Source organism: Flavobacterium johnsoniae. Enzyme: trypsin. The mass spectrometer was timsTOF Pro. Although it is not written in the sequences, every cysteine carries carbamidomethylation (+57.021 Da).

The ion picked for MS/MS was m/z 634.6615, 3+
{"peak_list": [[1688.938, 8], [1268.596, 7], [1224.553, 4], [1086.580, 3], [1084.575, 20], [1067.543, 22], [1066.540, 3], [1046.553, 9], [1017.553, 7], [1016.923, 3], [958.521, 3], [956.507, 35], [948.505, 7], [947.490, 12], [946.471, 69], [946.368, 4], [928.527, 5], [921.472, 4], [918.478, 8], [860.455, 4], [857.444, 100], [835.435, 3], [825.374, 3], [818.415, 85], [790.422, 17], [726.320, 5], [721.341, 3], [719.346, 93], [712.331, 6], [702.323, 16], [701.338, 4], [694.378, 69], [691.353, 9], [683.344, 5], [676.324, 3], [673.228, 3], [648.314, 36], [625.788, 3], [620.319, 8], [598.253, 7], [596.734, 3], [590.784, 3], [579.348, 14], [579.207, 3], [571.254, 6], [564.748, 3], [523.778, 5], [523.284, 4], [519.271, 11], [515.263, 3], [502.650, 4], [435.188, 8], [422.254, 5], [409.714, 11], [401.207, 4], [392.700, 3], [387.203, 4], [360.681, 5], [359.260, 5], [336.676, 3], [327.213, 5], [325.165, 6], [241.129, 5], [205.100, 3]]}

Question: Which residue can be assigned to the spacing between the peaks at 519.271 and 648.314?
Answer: The spacing comes out at 129.043. That corresponds to glutamate (E), residue mass 129.043.

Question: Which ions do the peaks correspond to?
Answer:
- 359.26: y3 +VLK
- 579.35: y5 +GY
- 694.38: y6 +N[Deamidated]
- 857.44: y7 +Y
- 956.51: y8 +V
- 1084.58: y9 +Q
- 519.27: b4
- 648.31: b5 +E
- 719.35: b6 +A
- 818.42: b7 +V
- 409.71: b7²⁺
- 946.47: b8 +Q
- 523.28: b9²⁺ +V
- 1067.54: y9-NH3
- 683.34: y12-H2O²⁺
- 241.13: b2-NH3
- 701.34: b6-H2O
- 702.32: b6-NH3
- 620.32: a5
- 691.35: a6
- 790.42: a7
- 918.48: a8
- 435.19: VYN[Deamidated]G internal

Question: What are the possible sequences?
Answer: TRFNEAVQVYN[Deamidated]GYVLK
Probability correct: 99%